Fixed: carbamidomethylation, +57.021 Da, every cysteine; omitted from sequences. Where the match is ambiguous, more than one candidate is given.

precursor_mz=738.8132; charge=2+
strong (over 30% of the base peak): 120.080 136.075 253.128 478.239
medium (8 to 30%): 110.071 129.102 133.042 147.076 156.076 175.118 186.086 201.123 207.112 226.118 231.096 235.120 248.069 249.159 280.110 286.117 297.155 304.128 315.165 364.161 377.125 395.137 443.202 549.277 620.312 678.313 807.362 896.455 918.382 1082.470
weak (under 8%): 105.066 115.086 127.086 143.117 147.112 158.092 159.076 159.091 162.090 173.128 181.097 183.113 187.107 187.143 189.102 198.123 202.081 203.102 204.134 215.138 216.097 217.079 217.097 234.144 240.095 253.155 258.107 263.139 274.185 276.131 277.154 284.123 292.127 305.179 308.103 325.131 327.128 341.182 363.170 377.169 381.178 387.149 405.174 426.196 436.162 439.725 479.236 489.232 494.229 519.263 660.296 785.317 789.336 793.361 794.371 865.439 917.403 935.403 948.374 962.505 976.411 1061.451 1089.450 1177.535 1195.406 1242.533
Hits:
1. FSCFQEEAPQPH, confident, 99%
Precursor mass error: -1.4 ppm
Share of listed intensity explained: 46%
Backbone bonds with an ion: 9 of 11
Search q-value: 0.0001
Source protein: Extracellular matrix protein 1 (ECM1, Q16610)
Species: Homo sapiens
Specificity: one end was not made by the enzyme
Explained peaks: [(156.076, "y1"), (253.128, "y2"), (478.239, "y4"), (549.277, "y5"), (678.313, "y6"), (807.362, "y7"), (935.403, "y8"), (1082.470, "y9"), (1242.533, "y10"), (395.137, "b3"), (235.120, "y2-H2O"), (364.161, "y3-NH3"), (917.403, "y8-H2O"), (918.382, "y8-NH3"), (217.097, "b2-H2O"), (377.125, "b3-H2O"), (207.112, "a2"), (297.155, "int APQ"), (387.149, "int QEE"), (405.174, "int FQE"), (426.196, "int EAPQ"), (436.162, "int CFQ"), (110.071, "Imm-H"), (120.080, "Imm-F"), (133.042, "Imm-C(cam)")]

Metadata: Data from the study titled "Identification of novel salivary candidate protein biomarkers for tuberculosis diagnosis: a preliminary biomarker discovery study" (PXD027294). The sample comes from Homo sapiens. Saliva from people presenting with symptoms suggestive of tuberculosis was profiled by label-free shotgun proteomics to find candidate diagnostic protein biomarkers. Eleven confirmed TB cases were age-matched with eleven patients with other respiratory diseases, and pooled TB and non-TB samples were also run. Sample details: material: saliva. The digesting enzyme was trypsin. Instrument used: Q Exactive. Fragmentation used: HCD.